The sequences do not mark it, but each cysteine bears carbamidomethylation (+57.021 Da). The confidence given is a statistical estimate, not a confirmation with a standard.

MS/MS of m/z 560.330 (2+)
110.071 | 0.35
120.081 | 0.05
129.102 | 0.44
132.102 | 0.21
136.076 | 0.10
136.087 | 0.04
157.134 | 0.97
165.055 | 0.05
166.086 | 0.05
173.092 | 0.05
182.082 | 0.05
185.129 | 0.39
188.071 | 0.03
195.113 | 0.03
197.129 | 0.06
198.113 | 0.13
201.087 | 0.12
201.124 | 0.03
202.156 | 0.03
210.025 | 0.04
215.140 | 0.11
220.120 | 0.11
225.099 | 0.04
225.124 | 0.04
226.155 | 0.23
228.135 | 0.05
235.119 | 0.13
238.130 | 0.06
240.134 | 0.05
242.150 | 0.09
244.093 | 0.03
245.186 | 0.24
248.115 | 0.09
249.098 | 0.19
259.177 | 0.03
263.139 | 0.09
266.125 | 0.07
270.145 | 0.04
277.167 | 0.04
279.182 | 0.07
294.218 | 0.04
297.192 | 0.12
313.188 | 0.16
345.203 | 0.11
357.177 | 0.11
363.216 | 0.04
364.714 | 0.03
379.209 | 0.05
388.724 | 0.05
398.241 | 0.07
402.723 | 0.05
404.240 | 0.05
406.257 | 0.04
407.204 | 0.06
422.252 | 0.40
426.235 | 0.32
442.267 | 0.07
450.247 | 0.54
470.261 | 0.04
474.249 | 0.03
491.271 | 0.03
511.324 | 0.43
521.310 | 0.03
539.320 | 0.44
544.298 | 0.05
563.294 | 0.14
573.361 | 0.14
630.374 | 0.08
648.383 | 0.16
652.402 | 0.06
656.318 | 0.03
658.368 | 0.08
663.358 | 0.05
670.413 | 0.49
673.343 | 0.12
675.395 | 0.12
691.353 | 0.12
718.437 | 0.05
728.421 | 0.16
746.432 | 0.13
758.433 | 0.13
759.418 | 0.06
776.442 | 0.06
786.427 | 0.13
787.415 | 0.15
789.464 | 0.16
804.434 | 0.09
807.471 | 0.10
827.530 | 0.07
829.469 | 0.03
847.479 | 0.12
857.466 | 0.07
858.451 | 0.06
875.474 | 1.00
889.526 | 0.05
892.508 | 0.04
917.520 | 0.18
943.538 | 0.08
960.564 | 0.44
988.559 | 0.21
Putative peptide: ALQHPKAEIL (0.99)
PTMs: none; Theoretical neutral mass: 1118.6448 Da; Explained intensity: 64%; Bond coverage: 8 of 9; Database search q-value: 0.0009; From protein: Nucleoside hydrolase (Y43F8C.13, Q9XWN7); Protein positions: 25-34; Neutral mass: 1118.645 Da
Labelled peaks: 110.071 Imm-H; 132.102 y1; 157.134 a2; 173.092 AE-CO internal; 185.129 b2; 201.087 AE internal; 226.155 PK internal; 235.119 HP internal; 238.130 QH-CO internal; 242.150 LQ internal; 245.186 y2; 266.125 QH internal; 297.192 PKA internal; 313.188 b3; 363.216 HPK internal; 364.714 b7-H2O++; 379.209 LQH internal; 404.240 y7++; 422.252 a4; 426.235 PKAE internal; 442.267 KAEI internal; 450.247 b4; 491.271 QHPK internal; 539.320 PKAEI internal; 573.361 y5; 652.402 y6-H2O; 658.368 b6-NH3; 670.413 y6; 675.395 b6; 718.437 a7; 728.421 b7-H2O; 746.432 b7; 789.464 y7-H2O; 807.471 y7; 847.479 a8; 857.466 b8-H2O; 858.451 b8-NH3; 875.474 b8; 917.520 y8-H2O; 960.564 a9; 988.559 b9

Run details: Sample species: Caenorhabditis elegans. Experimental condition: strain: syp-4::ha(ie29); gfp::cosa-1(meIs8); genotype: HA-tagged SYP-4, GFP-tagged COSA-1; material: meiotic nuclei from germline; time: young adult (48 hours after L1); medium: peptone-enriched nematode growth medium with E. coli OP50; treatment: bait: anti-HA antibody (SYP-4::HA); extract: anti-HA immunoprecipitation, in-gel digestion. Proteolysis: chymotrypsin.